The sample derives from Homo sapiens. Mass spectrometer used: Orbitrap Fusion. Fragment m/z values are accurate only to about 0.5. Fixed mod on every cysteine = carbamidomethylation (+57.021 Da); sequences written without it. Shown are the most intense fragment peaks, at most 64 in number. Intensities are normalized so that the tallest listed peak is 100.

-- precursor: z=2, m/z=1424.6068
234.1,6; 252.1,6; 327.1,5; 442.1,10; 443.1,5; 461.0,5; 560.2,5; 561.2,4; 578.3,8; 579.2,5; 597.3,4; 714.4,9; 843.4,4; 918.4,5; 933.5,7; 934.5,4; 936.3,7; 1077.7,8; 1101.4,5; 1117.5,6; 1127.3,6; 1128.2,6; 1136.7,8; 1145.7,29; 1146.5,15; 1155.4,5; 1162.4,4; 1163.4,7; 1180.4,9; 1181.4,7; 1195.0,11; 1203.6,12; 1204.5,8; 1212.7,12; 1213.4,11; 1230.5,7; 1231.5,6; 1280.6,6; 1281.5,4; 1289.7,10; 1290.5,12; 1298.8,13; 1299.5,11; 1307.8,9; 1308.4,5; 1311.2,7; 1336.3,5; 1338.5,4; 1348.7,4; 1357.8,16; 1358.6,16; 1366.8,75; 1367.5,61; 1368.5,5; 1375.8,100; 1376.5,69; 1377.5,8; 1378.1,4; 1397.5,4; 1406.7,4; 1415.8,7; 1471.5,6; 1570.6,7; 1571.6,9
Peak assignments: 327.1 y3, 442.1 y4, 578.3 y5, 714.4 y6, 843.4 y7, 1101.4 y9, 1230.5 y10, 461.0 b4, 597.3 b5, 936.3 b8, 1180.4 b10, 252.1 y2-H2O, 560.2 y5-H2O, 1471.5 y13-H3PO4, 1570.6 y14-H3PO4, 1145.7 y20-H3PO4++, 1307.8 y22-H2O++, 1311.2 y23-H3PO4++, 918.4 b8-H2O, 1162.4 b10-H2O, 1163.4 b10-NH3, 1298.8 b23-H3PO4++, 1195.0 y20++ or b20-H2O++, 1212.7 b21-H3PO4++ or y10-H2O, 1375.8 prec-H3PO4++, 1415.8 prec-H2O++, 1181.4 b10 M+1, 1231.5 y10 M+1
Candidates, best first: {"ESEDK(+8)PEIEDVGS(ph)DEEEEK(+8)K(+8)DGDK(+8)": "99%"}
Modifications: a heavy SILAC label on K5, phosphorylation on S13, a heavy SILAC label on K19, a heavy SILAC label on K20 and a heavy SILAC label on K24; Precursor mass error: -0.8 ppm; Matched intensity: 41%; Bond coverage: 11 of 23; From protein: Heat shock protein HSP 90-alpha (HSP90AA1, P07900); Position in protein: 251-274; Observed mass: 2847.199 Da